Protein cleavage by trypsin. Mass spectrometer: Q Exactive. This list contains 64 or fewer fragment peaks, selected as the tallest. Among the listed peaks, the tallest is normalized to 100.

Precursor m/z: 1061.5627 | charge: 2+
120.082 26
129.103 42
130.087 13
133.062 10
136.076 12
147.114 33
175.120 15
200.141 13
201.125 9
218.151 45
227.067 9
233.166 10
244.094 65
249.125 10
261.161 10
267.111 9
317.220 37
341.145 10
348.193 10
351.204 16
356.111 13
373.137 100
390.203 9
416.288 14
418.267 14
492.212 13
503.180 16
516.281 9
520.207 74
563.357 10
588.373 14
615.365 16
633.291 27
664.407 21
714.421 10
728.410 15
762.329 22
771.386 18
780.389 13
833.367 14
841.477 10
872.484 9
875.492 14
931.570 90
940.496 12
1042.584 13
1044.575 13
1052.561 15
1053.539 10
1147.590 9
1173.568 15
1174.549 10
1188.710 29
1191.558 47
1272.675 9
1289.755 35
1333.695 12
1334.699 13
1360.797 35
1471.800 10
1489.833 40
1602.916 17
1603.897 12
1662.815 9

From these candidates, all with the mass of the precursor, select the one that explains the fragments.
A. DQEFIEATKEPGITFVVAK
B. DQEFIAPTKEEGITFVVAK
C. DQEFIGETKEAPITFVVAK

Answer A: DQEFIEATKEPGITFVVAK. Matched fragment ions of the b and y series: 21 for A, 14 for B and 14 for C.

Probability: 99%
Explained peaks: 147.114 (y1), 218.151 (y2), 317.220 (y3), 416.288 (y4), 563.357 (y5), 664.407 (y6), 931.570 (y9), 1188.710 (y11), 1289.755 (y12), 1360.797 (y13), 1489.833 (y14), 1602.916 (y15), 875.492 (y16^2), 244.094 (b2), 373.137 (b3), 520.207 (b4), 633.291 (b5), 762.329 (b6), 833.367 (b7), 1191.558 (b10), 780.389 (b14^2), 129.103 (y1-H2O), 130.087 (y1-NH3), 200.141 (y2-H2O), 201.125 (y2-NH3), 227.067 (b2-NH3), 356.111 (b3-NH3), 503.180 (b4-NH3), 771.386 (b14-H2O^2), 492.212 (a4), 1052.561 (p-H2O^2), 233.166 (internal FI-CO), 249.125 (internal TF), 261.161 (internal FI), 348.193 (internal TFV), 390.203 (internal EFI), 516.281 (internal PGITF), 120.082 (imm. F)